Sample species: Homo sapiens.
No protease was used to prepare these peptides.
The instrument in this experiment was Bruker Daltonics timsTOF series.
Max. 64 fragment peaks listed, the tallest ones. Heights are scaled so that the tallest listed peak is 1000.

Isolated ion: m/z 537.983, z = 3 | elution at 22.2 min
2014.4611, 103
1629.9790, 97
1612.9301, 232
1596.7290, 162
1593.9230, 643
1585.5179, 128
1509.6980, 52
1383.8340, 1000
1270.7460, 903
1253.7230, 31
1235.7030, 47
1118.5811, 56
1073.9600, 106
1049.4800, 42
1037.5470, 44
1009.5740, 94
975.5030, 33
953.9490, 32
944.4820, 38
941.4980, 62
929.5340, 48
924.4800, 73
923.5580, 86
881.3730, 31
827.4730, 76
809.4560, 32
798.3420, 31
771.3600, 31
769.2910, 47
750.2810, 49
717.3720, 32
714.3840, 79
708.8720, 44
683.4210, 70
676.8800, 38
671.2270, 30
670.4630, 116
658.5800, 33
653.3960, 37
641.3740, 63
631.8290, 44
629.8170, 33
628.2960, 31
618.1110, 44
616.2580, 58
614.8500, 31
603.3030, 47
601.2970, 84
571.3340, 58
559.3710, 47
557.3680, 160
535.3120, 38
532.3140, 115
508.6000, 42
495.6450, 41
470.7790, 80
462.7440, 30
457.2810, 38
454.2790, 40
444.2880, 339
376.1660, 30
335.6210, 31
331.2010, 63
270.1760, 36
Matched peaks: 331.20 (y3+ +VGR), 444.29 (y4+ +I), 557.37 (y5+ +I), 670.46 (y6+ +I), 929.53 (y9+ +GSD), 1270.75 (y12+ +GKR), 1383.83 (y13+ +I), 683.42 (b6+), 827.47 (b8+ +GS), 641.37 (b12++), 1253.72 (y12-NH3+), 809.46 (b8-H2O+), 924.48 (b9-H2O+), 462.74 (b9-H2O++), 1037.55 (b10-H2O+), 532.31 (precursor-NH3+++), 270.18 (VIG internal)
Potential peptides:
- EVIGKRGSDIIIVGR (0.99)
Modifications: none
Chemical formula: C70H126N22O21
Calculated mass: 1610.9468 Da
Share of listed intensity explained: 49%
Bond coverage: 8 of 14
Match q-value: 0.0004
Protein's organism: Homo sapiens
Observed mass: 1610.927 Da